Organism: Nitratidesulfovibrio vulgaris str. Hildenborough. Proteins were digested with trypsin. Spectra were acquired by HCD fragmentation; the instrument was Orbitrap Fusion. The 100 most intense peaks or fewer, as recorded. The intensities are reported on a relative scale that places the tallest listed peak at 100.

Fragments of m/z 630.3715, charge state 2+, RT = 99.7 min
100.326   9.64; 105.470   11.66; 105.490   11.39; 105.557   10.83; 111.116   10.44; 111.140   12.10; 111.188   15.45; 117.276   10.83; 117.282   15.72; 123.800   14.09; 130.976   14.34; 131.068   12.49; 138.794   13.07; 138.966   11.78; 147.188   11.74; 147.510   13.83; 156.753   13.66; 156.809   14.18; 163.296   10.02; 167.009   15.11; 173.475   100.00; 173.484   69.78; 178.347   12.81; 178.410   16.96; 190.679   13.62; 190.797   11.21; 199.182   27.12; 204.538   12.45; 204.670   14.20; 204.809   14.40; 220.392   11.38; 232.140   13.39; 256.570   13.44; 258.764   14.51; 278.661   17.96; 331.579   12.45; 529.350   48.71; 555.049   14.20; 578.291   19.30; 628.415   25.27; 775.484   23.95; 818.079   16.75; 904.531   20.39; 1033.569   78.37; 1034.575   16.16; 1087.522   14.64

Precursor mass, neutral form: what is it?
Take the m/z, subtract 1.00728, multiply what remains by 2, and you get 1258.728 Da.

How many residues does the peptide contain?
Number of residues: 11.

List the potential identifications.
ILEEFVILAGR (very high, 99%)

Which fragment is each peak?
- a2, 199.18
- y2, 232.14
- y5, 529.35
- y6, 628.42
- y7, 775.48
- y8, 904.53
- y9, 1033.57
- y9 M+1, 1034.58

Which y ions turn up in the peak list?
y2, y5, y6, y7, y8 and y9.

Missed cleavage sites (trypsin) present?
None.